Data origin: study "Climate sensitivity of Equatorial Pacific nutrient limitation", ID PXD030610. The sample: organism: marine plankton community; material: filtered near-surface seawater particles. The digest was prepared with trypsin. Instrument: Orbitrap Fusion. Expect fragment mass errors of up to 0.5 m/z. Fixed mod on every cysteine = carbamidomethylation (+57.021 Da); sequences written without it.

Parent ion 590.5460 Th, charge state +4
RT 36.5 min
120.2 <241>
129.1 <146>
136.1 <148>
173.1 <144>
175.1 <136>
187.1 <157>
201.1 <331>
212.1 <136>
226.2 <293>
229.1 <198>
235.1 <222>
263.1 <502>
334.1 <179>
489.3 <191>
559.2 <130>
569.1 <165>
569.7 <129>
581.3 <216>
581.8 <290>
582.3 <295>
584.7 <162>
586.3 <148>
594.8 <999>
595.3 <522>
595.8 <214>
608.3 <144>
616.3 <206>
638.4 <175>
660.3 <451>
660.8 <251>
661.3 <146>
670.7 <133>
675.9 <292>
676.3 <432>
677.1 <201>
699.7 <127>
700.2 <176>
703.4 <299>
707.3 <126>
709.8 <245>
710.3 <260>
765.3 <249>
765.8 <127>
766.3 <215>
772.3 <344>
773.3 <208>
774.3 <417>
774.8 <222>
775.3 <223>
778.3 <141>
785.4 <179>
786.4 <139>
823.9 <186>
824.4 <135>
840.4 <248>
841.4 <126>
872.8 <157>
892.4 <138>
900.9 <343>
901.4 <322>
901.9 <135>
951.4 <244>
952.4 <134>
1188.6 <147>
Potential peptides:
#1 FDAPQGPVEVMPNHHLSQTVR: firm
Elemental formula: C103H159N31O31S
Monoisotopic mass: 2358.1539 Da
Backbone bonds with an ion: 13 of 20
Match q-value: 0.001
Order not fixed by the main ion series: F1-D2, P4-Q5, P12-N13, L16-V20
Assigned peaks: 175.1: y1, 703.4: y6, 840.4: y7, 489.3: y8++, 1188.6: y10, 594.8: y10++, 660.3: y11++, 710.3: y12++, 774.3: y13++, 823.9: y14++, 872.8: y15++, 900.9: y16++, 676.3: y18+++, 263.1: b2, 334.1: b3, 559.2: b5, 616.3: b6, 235.1: a2, 841.4: y7 isotope